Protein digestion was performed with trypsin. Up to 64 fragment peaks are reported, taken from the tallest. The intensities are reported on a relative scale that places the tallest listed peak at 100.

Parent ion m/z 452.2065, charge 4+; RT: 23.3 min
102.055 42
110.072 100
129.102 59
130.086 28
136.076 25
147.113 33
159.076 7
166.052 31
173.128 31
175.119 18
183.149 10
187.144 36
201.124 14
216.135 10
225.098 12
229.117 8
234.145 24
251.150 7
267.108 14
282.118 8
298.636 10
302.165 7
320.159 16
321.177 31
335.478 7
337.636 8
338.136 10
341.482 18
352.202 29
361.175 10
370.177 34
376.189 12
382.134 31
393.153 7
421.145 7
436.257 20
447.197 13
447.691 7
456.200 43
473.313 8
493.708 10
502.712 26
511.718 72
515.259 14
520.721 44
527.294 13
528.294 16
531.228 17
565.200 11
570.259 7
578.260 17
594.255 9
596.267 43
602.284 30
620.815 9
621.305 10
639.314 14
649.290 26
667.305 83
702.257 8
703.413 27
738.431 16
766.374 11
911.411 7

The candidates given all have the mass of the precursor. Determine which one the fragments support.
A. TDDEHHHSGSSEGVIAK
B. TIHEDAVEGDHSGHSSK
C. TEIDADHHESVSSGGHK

Selected: B, TIHEDAVEGDHSGHSSK. b and y ions matched: 2 for A, 15 for B and 1 for C.

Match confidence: 99%
Peaks accounted for:
E immonium 102.055
H immonium 110.072
y1-H2O+ 129.102
y1-NH3+ 130.086
y1+ 147.113
a2+ 187.144
internal VE-CO 201.124
y2-H2O+ 216.135
internal HS 225.098
internal VE 229.117
y2+ 234.145
internal IH 251.150
internal HE 267.108
internal HSG 282.118
b5++ 298.636
y3+ 321.177
b3+ 352.202
y7-H2O++ 361.175
y7++ 370.177
internal HED 382.134
y9-H2O++ 447.197
y9-NH3++ 447.691
y9++ 456.200
y10-H2O++ 511.718
y5+ 515.259
y10++ 520.721
y15+++ 531.228
y11++ 570.259
b5-H2O+ 578.260
b5+ 596.267
y6+ 602.284
a6+ 639.314
b6-H2O+ 649.290
b6+ 667.305
b7+ 766.374